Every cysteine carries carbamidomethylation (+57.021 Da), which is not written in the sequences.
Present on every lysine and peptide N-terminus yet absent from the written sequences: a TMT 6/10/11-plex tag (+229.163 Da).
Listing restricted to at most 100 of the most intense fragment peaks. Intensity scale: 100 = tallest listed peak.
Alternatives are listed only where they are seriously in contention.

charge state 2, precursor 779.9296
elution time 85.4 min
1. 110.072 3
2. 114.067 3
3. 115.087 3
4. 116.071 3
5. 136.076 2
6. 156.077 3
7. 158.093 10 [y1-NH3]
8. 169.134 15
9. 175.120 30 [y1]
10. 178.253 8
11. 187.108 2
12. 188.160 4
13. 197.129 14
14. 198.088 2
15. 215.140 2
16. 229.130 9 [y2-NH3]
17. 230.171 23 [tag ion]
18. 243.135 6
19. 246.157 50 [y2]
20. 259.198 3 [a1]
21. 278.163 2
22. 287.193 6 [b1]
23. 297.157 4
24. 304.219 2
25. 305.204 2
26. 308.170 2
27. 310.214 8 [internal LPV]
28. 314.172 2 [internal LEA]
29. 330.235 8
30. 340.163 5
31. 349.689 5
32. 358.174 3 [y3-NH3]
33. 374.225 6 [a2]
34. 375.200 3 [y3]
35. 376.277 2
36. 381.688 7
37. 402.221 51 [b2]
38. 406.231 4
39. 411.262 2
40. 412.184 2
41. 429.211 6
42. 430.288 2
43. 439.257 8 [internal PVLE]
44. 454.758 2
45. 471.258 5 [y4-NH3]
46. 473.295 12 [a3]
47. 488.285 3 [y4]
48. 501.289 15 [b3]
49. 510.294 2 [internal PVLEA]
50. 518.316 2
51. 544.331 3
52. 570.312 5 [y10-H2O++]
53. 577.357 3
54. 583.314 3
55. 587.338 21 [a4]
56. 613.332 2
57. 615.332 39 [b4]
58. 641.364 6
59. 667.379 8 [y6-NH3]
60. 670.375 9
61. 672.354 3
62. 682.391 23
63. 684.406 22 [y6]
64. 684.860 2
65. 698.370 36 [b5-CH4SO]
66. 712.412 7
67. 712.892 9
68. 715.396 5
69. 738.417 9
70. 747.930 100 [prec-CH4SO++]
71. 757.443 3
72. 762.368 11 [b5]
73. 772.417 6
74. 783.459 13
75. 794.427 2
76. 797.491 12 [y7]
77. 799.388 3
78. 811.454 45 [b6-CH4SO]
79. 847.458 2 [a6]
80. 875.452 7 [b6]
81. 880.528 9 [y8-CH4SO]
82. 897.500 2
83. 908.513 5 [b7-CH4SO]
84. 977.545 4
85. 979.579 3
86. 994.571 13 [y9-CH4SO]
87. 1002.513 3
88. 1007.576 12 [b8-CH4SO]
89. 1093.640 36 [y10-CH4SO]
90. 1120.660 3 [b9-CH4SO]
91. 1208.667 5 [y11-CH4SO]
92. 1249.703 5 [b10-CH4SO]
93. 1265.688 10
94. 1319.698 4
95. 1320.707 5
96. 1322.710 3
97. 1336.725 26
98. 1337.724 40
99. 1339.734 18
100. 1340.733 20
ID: GDVNM[Oxidation]LPVLEAR (prob. 0.99)
Theoretical neutral mass: 1557.8388 Da | Error: +3.8 ppm | Share of listed intensity explained: 63% | Bond coverage: 10 of 11 | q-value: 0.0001 | Organism: Desulfitobacterium hafniense | Neutral mass: 1557.845 Da | Stretches of unproven order: P7-V8

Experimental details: The specimen is from Desulfitobacterium hafniense DCB-2. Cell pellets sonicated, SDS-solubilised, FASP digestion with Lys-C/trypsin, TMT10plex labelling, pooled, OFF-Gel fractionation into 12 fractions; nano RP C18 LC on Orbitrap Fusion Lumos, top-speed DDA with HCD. Recorded for this sample: strain: DCB-2; material: cells; extract: OFF-Gel peptide fraction; fraction: 01. Digest: trypsin. Fragmentation: HCD; instrument: Orbitrap Fusion Lumos.